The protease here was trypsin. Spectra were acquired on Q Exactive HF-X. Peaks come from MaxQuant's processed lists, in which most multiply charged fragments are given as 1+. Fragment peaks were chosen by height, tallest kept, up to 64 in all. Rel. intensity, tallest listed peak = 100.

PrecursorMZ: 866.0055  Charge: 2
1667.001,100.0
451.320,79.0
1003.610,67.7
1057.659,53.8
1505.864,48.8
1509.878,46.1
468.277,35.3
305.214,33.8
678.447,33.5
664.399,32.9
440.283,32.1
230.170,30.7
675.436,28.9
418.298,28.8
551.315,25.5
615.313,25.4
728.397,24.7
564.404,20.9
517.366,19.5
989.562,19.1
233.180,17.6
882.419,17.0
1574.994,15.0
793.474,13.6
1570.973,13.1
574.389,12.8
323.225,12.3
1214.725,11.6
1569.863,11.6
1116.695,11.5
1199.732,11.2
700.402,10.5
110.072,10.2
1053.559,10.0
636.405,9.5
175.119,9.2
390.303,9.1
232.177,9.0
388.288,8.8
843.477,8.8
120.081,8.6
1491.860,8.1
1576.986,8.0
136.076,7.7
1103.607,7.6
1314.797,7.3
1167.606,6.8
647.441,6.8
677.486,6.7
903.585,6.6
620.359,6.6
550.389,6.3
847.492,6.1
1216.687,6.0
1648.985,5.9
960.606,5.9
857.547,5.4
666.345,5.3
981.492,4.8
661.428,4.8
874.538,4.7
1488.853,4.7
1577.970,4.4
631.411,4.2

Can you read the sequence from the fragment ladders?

Precursor m/z 866.0055, charge 2+, neutral mass 1729.996 Da.

y ions, from the C-terminus, starting at water plus a proton (19.018):
y1 451.320: +432.302 = K(+304.21)
y2 564.404: +113.084 = L/I
y3 678.447: +114.043 = N
y4 793.474: +115.027 = D
y6 1003.610: +210.136 = a gap (could be L/I + P, in either order)
y7 1116.695: +113.085 = L/I
End of the y ladder to MH+: 614.31 = a gap (could be M(+15.99) + Y, after taking off the terminal +304.21, in either order)

b ladder, read from the N-terminal end, beginning with a proton (1.007):
b1 468.277: +467.270 = Y with the terminal +304.21
b2 615.313: +147.036 = M(+15.99)
b3 728.397: +113.084 = L/I
b? 1053.559: +325.162 = residues not identified by this step
b? 1167.606: +114.047 = N
The whole peptide (MH+ - H2O) lies 545.39 above the last b ion, matching a gap (could be K(+304.21) + L/I, in either order)

Partial sequence: [TMTpro]-YM[Oxidation]L[210.136]DNLK[TMTpro]. L stands for leucine or isoleucine, which have the same mass.

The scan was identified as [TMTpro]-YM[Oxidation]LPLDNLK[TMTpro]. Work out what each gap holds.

The gap of 210.136 is PL, calculated 210.137.
The whole peptide comes to 1729.993 Da, against 1729.996 measured.

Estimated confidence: 99%
Peak annotations: [(451.320, "y1"), (1003.610, "y6"), (468.277, "b1"), (305.214, "whole tag"), (678.447, "y3"), (664.399, "b3-CH4SO"), (440.283, "a1"), (551.315, "b2-CH4SO"), (615.313, "b2"), (728.397, "b3"), (564.404, "y2"), (989.562, "b6-CH4SO"), (793.474, "y4"), (1116.695, "y7"), (1199.732, "y8-CH4SO"), (700.402, "a3"), (1053.559, "b6"), (136.076, "Imm-Y"), (1103.607, "b7-CH4SO"), (1167.606, "b7"), (1216.687, "b8-CH4SO"), (874.538, "b5-CH4SO")]